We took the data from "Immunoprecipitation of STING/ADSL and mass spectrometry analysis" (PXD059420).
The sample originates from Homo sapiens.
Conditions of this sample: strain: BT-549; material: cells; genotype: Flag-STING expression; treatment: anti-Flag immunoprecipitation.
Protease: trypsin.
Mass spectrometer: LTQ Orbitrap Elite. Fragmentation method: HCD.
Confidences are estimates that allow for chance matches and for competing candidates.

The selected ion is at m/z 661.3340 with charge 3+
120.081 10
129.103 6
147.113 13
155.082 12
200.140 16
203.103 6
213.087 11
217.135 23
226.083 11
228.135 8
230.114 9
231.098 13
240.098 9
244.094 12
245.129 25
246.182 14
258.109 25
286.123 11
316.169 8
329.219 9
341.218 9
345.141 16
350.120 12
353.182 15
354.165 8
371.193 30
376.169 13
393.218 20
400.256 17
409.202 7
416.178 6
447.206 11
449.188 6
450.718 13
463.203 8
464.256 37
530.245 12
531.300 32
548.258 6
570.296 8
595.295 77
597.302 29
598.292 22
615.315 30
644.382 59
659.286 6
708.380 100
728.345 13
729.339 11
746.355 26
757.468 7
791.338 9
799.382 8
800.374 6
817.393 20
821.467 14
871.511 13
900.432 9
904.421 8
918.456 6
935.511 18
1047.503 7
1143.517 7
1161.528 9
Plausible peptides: {"QELPFMATENIIMAM(+15.99)VK": "99%"}
Modifications: oxidation on M15
Chemical formula: C87H144N20O26S3
Calculated mass: 1980.9723 Da
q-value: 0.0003
Protein match: Adenylosuccinate lyase (ADSL, P30566)
Location: 375-391
Taxon: Homo sapiens
Peak identities: y1 147.113, y2 246.182, y3 393.218, y4 464.256, y5 595.295, y6 708.380, y7 821.467, y8 935.511, b2 258.109, b3 371.193, b5 615.315, b6 746.355, b7 817.393, b10 1161.528, y1-H2O 129.103, y3-CH4SO 329.219, y4-CH4SO 400.256, y5-CH4SO 531.300, y6-CH4SO 644.382, y7-CH4SO 757.468, y8-CH4SO 871.511, b2-H2O 240.098, b3-H2O 353.182, b3-NH3 354.165, b5-H2O 597.302, b5-NH3 598.292, b6-H2O 728.345, b7-H2O 799.382, b7-NH3 800.374, b8-H2O 900.432, b10-H2O 1143.517, a2 230.114, internal-NI-CO 200.140, internal-TE-CO 203.103, internal-TE-H2O 213.087, internal-PF-CO 217.135, internal-EN-H2O 226.083, internal-NI 228.135, internal-TE 231.098, internal-EN 244.094, internal-PF 245.129, internal-IMA 316.169, internal-NII 341.218, internal-TEN 345.141, internal-MAM(+15.99) 350.120, internal-PFM 376.169, internal-ATEN 416.178, internal-PFMA 447.206, internal-MAM(+15.99)V 449.188, internal-IMAM(+15.99) 463.203, internal-PFMAT 548.258, immonium F 120.081